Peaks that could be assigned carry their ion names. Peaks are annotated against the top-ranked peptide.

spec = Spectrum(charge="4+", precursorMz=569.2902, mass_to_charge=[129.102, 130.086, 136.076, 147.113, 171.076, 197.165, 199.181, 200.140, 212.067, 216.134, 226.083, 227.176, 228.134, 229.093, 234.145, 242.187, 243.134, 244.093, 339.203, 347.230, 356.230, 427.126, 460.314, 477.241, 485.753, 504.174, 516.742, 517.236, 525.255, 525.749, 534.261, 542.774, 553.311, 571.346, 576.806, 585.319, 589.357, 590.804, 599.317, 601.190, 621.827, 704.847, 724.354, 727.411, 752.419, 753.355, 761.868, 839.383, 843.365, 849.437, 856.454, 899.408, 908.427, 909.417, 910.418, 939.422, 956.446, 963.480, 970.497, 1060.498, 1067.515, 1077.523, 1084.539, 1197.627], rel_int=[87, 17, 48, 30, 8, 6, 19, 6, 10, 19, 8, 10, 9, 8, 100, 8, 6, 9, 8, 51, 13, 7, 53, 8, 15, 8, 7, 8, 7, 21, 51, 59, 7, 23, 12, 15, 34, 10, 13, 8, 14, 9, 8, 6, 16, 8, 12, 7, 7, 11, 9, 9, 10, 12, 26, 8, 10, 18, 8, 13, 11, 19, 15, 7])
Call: not identified
Observed mass: 2273.132 Da

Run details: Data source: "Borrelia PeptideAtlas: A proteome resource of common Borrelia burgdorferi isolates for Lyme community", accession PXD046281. This one is from Borreliella burgdorferi. Sample details: run type: fraction series; strain: B31-5A4; extract: total proteome, high pH reversed-phase fractionation; fraction: fraction 13.